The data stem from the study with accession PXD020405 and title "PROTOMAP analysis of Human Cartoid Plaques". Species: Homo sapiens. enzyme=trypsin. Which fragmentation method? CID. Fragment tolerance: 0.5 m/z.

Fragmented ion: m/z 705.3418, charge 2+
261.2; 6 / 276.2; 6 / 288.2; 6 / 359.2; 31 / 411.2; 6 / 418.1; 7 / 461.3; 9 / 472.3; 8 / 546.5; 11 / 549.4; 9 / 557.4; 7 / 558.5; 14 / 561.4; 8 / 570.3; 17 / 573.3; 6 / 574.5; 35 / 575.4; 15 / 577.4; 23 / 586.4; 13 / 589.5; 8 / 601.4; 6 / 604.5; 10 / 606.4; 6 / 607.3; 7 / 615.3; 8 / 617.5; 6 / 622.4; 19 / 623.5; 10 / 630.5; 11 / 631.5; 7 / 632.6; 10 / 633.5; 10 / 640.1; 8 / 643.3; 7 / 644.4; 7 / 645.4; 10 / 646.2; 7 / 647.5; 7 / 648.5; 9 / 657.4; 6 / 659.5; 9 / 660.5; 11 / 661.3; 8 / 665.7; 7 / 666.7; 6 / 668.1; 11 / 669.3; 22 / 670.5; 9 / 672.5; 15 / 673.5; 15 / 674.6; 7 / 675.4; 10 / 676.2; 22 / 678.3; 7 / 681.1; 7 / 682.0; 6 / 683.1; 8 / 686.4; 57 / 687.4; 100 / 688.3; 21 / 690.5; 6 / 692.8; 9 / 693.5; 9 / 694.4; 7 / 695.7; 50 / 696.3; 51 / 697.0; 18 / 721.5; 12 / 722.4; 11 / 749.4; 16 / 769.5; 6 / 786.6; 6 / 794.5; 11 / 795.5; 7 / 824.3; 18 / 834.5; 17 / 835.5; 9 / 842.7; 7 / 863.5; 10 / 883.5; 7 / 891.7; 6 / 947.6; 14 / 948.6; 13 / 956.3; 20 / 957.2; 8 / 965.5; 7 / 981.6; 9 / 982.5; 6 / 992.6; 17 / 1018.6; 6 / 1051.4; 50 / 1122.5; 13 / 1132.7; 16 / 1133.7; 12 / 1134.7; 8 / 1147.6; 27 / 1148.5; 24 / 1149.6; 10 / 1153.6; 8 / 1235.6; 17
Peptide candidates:
1. (fo)-EIM(ox)ENYNIALR	high, 90%
Modified residues: formylation on the N-terminus and oxidation on M3
Precursor error: +2.4 ppm
Share of listed intensity explained: 21%
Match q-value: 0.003
Measured neutral mass: 1408.669 Da
Stretches of unproven order: E1-I2, L10-R11
Ion assignments: 288.2 y2+; 359.2 y3+; 472.3 y4+; 586.4 y5+; 749.4 y6+; 863.5 y7+; 992.6 y8+; 570.3 y9++; 418.1 b3+; 824.3 b6+; 1051.4 b8+; 1122.5 b9+; 643.3 b5-H2O+; 1235.6 b10+ or y10-NH3+; 696.3 parent-H2O++